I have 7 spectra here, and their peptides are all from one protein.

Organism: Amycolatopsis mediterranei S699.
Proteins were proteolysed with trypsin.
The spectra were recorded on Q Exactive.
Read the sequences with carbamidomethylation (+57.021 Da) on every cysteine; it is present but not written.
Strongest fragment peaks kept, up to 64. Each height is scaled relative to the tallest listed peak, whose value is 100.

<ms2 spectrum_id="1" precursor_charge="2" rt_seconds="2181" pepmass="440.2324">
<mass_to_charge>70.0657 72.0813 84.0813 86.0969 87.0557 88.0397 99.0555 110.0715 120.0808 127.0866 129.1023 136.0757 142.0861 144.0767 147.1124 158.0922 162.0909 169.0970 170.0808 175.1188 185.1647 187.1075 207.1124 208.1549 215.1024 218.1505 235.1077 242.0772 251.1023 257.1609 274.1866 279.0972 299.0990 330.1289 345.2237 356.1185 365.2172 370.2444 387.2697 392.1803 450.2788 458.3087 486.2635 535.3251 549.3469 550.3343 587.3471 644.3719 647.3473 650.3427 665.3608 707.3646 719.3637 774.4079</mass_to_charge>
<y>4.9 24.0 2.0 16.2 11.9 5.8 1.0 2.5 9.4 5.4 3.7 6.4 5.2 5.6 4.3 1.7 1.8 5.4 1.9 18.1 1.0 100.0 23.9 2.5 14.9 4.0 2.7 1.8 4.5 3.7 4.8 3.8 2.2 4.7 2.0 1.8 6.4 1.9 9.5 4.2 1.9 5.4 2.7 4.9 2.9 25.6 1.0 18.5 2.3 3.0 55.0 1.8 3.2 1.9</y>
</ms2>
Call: DVDYLVR (prob. 99%)
What each peak is:
175.1188,y1
274.1866,y2
387.2697,y3
550.3343,y4
665.3608,y5
215.1024,b2
330.1289,b3
158.0922,y1-17
257.1609,y2-17
370.2444,y3-17
647.3473,y5-18
88.0397,a1
187.1075,a2
251.1023,int DY-28
279.0972,int DY
392.1803,int DYL
72.0813,immonium V
86.0969,immonium L/I
136.0757,immonium Y

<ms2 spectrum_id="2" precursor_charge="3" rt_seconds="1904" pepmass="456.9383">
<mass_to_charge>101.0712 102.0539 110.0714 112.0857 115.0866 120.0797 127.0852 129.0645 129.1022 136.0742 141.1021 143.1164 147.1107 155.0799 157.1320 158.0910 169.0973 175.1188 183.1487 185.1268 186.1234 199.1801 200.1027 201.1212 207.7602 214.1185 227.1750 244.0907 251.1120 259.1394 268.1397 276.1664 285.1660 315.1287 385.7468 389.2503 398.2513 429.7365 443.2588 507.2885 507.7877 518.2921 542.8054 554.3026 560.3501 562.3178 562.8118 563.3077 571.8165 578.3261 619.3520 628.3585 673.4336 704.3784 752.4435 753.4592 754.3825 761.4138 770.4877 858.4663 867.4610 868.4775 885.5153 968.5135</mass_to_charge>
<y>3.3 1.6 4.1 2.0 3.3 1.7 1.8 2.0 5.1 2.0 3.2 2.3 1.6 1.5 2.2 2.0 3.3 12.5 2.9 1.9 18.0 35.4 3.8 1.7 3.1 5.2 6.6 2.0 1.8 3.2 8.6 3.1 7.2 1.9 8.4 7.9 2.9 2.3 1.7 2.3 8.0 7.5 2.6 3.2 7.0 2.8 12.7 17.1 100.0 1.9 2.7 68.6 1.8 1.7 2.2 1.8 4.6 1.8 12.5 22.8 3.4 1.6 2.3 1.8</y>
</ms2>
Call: IIQRPGSVELTR (prob. 99%)
What each peak is:
175.1188,y1
276.1664,y2
389.2503,y3
518.2921,y4
761.4138,y7
858.4663,y8
429.7365,y8^2
507.7877,y9^2
571.8165,y10^2
628.3585,y11^2
227.1750,b2
752.4435,b7
158.0910,y1-17
259.1394,y2-17
186.1234,y3-18^2
562.8118,y10-18^2
563.3077,y10-17^2
619.3520,y11-18^2
199.1801,a2
127.0852,int PG-28
155.0799,int PG
285.1660,int QR
398.2513,int IQR
101.0712,immonium Q
102.0539,immonium E
112.0857,immonium R-17

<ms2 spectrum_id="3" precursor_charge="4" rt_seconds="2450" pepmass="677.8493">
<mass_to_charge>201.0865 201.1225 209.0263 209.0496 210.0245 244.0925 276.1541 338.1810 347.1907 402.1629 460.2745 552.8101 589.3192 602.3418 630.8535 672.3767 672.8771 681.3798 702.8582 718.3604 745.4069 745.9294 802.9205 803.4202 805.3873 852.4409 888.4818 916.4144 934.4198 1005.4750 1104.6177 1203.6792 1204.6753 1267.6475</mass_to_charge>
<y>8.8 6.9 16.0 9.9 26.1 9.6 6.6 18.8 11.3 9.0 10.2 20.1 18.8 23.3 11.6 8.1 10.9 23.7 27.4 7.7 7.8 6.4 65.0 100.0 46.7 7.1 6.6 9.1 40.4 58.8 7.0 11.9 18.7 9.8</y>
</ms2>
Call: TVHETGRPILVGTQDVAESEELAEK (prob. 99%)
What each peak is:
276.1541,y2
347.1907,y3
460.2745,y4
589.3192,y5
718.3604,y6
805.3873,y7
1005.4750,y9
201.1225,b2
338.1810,b3
1104.6177,b10
552.8101,b10^2
1203.6792,b11
602.3418,b11^2
630.8535,b12^2
681.3798,b13^2
745.4069,b14^2
802.9205,b15^2
916.4144,y8-18
672.3767,b13-18^2
201.0865,int AE
244.0925,int QD
402.1629,int GTQD
672.8771,b13-18^2 M+1
803.4202,b15^2 M+1

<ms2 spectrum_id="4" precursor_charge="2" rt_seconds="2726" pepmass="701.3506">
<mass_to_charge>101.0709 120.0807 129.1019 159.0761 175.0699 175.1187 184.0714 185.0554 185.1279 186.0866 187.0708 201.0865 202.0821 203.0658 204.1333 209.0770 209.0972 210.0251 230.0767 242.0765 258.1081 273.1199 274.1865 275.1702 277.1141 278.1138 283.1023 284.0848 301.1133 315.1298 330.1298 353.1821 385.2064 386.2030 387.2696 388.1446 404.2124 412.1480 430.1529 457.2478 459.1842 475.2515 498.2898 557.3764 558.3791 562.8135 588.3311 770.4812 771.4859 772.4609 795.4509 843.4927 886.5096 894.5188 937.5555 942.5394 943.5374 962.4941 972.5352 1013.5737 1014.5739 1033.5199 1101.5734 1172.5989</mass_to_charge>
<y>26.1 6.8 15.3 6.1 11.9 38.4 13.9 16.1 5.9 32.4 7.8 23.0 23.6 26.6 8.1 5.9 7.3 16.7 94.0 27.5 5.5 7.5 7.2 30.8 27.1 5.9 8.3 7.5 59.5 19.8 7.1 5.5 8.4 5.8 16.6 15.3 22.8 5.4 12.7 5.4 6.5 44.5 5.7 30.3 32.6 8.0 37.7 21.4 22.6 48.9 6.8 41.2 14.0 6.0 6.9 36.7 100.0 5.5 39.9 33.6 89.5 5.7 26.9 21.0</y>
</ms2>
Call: NDAEEAAIIAEAGK (prob. 90%)
What each peak is:
204.1333,y2
275.1702,y3
404.2124,y4
475.2515,y5
588.3311,y6
772.4609,y8
843.4927,y9
972.5352,y10
1101.5734,y11
1172.5989,y12
230.0767,b2
301.1133,b3
430.1529,b4
129.1019,y1-18
386.2030,y4-18
457.2478,y5-18
283.1023,b3-18
284.0848,b3-17
412.1480,b4-18
202.0821,a2
273.1199,a3
258.1081,int EAG
330.1298,int AEE
385.2064,int EAAI

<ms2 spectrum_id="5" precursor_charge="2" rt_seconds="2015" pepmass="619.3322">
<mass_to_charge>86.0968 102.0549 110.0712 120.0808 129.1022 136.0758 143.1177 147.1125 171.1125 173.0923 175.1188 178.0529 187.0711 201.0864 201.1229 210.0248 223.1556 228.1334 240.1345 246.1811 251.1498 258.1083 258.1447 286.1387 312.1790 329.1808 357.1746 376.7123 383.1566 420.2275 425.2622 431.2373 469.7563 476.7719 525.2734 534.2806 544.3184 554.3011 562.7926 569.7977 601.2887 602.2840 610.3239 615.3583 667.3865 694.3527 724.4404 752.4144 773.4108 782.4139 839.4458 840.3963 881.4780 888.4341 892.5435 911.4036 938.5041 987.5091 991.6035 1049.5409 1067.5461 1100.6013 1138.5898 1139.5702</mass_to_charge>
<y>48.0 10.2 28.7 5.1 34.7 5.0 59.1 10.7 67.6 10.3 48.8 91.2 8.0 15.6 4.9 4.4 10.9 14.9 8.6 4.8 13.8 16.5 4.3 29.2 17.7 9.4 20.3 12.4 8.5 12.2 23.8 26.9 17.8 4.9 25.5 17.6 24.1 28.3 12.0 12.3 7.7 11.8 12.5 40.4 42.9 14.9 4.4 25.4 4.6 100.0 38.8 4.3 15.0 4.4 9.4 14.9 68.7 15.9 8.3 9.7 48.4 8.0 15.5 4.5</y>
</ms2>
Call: VAEGVDLEIHR (prob. 99%)
What each peak is:
175.1188,y1
312.1790,y2
425.2622,y3
554.3011,y4
667.3865,y5
782.4139,y6
881.4780,y7
938.5041,y8
469.7563,y8^2
1067.5461,y9
534.2806,y9^2
1138.5898,y10
569.7977,y10^2
171.1125,b2
357.1746,b4
1049.5409,y9-18
525.2734,y9-18^2
143.1177,a2
329.1808,a4
610.3239,parent-18^2
173.0923,int AE-28
187.0711,int EG
201.0864,int AE
223.1556,int IH-28
251.1498,int IH
258.1083,int AEG
286.1387,int EGV
86.0968,immonium L/I
102.0549,immonium E
110.0712,immonium H

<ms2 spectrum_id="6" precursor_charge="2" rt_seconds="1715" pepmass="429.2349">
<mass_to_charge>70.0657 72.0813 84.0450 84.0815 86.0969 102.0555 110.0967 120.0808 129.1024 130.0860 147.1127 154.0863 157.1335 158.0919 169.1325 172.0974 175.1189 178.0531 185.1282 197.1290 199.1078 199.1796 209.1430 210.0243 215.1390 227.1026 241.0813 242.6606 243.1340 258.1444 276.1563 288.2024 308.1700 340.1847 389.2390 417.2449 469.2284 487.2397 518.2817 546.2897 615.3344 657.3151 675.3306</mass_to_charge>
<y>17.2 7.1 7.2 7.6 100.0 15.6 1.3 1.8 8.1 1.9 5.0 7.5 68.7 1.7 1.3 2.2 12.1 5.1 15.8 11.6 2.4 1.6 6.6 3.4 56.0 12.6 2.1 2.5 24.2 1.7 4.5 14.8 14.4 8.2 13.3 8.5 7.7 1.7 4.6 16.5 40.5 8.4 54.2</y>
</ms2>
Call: LEPELEK (prob. 99%)
What each peak is:
147.1127,y1
276.1563,y2
389.2390,y3
518.2817,y4
615.3344,y5
308.1700,y5^2
243.1340,b2
340.1847,b3
469.2284,b4
129.1024,y1-18
130.0860,y1-17
258.1444,y2-18
215.1390,a2
199.1078,int EP-28
227.1026,int EP
70.0657,immonium P
84.0450,immonium E-18
84.0815,immonium K-17
86.0969,immonium L/I
102.0555,immonium E

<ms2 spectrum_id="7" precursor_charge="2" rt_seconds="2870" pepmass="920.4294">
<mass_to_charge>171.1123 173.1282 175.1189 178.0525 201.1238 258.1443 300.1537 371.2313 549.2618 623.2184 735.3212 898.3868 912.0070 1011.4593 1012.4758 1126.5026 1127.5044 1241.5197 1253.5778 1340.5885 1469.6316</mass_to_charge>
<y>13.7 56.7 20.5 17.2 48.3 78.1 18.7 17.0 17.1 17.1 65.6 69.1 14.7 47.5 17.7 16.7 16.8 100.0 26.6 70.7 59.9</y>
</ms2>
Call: SLGLEVDDLYGETASDR (prob. 90%)
What each peak is:
175.1189,y1
549.2618,y5
735.3212,y7
898.3868,y8
1011.4593,y9
1126.5026,y10
1241.5197,y11
1340.5885,y12
1469.6316,y13
201.1238,b2
258.1443,b3
371.2313,b4
173.1282,a2
171.1123,int LG
300.1537,int GLE
1127.5044,y10 M+1

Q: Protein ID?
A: Protein translocase subunit SecA (secA, A0A9R0NSB5).

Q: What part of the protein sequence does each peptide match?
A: IIQRPGSVELTR (15-26), LEPELEK (37-43), SLGLEVDDLYGETASDR (279-295), DVDYLVR (312-318), TVHETGRPILVGTQDVAESEELAEK (433-457), NDAEEAAIIAEAGK (472-485), VAEGVDLEIHR (597-607).

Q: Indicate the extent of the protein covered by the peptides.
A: The peptides include 93 of the 779 residues of the protein (12%).